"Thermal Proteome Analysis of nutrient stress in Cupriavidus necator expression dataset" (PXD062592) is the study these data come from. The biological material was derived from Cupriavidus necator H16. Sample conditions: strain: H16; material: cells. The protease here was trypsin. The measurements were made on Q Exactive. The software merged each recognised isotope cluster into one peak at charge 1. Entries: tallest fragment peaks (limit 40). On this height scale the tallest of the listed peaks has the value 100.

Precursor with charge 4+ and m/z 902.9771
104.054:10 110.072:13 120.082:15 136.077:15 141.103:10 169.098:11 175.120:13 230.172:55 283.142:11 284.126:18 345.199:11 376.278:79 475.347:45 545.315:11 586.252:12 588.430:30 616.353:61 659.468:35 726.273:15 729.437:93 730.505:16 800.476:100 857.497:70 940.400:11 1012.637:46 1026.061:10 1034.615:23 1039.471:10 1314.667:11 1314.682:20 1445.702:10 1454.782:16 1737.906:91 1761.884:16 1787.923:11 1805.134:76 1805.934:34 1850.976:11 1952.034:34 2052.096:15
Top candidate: [+229.1629]-DVTAIAGPSSEGMLVTLPADFSADPANAALVK[+229.1629] with a sodium ion in place of a proton (+21.982 Da) (unlocalised) (90%)
From protein: ABC-type transporter, periplasmic component: HAAT family (livK1, Q0K8G3); Precursor neutral mass: 3607.879 Da
Fragment matches: 104.05 (imm(M)); 120.08 (imm(F)); 141.10 (int(PA-CO)); 169.10 (int(PA)); 230.17 (intact tag); 283.14 (int(PAN)); 284.13 (int(PAD)); 345.20 (b1); 376.28 (y1); 475.35 (y2); 545.32 (b3); 588.43 (y3); 616.35 (b4); 659.47 (y4); 729.44 (b5); 730.51 (y5); 800.48 (b6); 857.50 (b7); 1012.64 (y8); 1026.06 (y18^2+); 1314.67 (b12); 1454.78 (y12); 1737.91 (y15); 1850.98 (y16); 1952.03 (y17)